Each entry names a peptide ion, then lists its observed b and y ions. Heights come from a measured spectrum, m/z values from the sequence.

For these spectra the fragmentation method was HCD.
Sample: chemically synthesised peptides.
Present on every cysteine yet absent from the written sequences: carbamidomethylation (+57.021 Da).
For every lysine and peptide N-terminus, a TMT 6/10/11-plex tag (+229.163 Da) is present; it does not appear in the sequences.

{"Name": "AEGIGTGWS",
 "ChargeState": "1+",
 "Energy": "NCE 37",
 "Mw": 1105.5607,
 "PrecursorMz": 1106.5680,
 "mz_array": [292.129,301.207,430.250,487.271,600.355,657.377,758.425,815.446,1001.525],
 "intensity_array": [2,32,55,100,36,31,15,18,3],
 "assignment": ["y2","b1","b2","b3","b4","b5","b6","b7","b8"]}

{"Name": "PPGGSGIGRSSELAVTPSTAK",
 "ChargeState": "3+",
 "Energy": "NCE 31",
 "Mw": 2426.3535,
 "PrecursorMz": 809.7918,
 "mz_array": [366.726,376.276,417.250,447.313,504.793,635.393,656.346,712.888,732.445,748.407,788.449,795.456,797.941,833.493,848.465,932.561,991.031,1003.599,1026.550,1051.076,1116.683],
 "intensity_array": [21,21,14,7,14,7,29,14,100,29,7,57,43,43,79,14,7,7,7,64,14],
 "assignment": ["y5 2+","y1","y6 2+","y2","b9 2+","y4","b12 2+","b13 2+","y5","b14 2+","y13 2+","b7","b15 2+","y6","b16 2+","y7","b19 2+","y8","b20 2+","y20 2+","y9"]}

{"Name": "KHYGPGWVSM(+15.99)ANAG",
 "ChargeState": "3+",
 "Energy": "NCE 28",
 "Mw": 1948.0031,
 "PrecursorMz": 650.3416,
 "mz_array": [147.076,261.119,294.218,332.156,362.747,444.279,472.790,549.827,566.224,587.428,642.866,692.401,735.917,809.434,844.953,901.974,937.493],
 "intensity_array": [8,7,4,2,4,6,6,8,2,3,63,100,36,30,26,9,3],
 "assignment": ["y2","y3","b1 2+","y4","b2 2+","b3 2+","b4 2+","b6 2+","y6","b1","b7 2+","b8 2+","b9 2+","b10 2+","b11 2+","b12 2+","b13 2+"]}